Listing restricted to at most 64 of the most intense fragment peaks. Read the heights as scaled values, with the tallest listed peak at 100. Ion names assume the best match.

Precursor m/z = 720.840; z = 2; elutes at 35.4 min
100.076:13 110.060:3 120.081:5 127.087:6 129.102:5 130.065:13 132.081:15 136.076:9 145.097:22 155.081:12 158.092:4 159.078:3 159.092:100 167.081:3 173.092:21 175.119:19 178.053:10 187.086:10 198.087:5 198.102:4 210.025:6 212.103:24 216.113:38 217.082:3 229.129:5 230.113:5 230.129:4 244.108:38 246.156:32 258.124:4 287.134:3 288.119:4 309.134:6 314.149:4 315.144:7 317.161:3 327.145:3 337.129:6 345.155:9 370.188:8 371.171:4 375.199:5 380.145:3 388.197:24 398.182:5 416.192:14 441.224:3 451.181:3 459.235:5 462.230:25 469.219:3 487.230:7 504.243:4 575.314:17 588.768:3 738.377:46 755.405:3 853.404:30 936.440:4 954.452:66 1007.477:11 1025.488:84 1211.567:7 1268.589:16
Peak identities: imm(Y) 136.08, a(2) 145.10, b(2)-H2O 155.08, y(1)-NH3 158.09, int(TG) 159.08, imm(W) 159.09, b(2) 173.09, y(1) 175.12, b(3)-H2O 212.10, int(GW-CO) 216.11, int(TD) 217.08, y(2)-NH3 229.13, b(3) 230.11, int(WA-CO) 230.13, int(GW) 244.11, y(2) 246.16, int(WA) 258.12, int(ATD) 288.12, int(GWA) 315.14, int(TGW-H2O) 327.15, int(TGW) 345.16, y(3) 375.20, int(TDY) 380.15, a(4) 388.20, b(4)-H2O 398.18, b(4) 416.19, int(ATDY) 451.18, a(5) 459.24, y(4) 462.23, b(5)-H2O 469.22, b(5) 487.23, y(9)-H2O++ 504.24, y(5) 575.31, y(6) 738.38, y(7) 853.40, y(8)-H2O 936.44, y(8) 954.45, y(9)-H2O 1007.48, y(9) 1025.49, y(10) 1211.57, y(11) 1268.59
Rank 1: ATGWATDYISEAR, confident, 99%
Cleavages seen: 11 of 12
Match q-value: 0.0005
Measured neutral mass: 1439.665 Da

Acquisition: The analysed material came from Macrostomum lignano. Recorded for this sample: strain: DV1; material: adhesive footprints. The digesting enzyme was trypsin. Fragmentation: HCD; instrument: Q Exactive.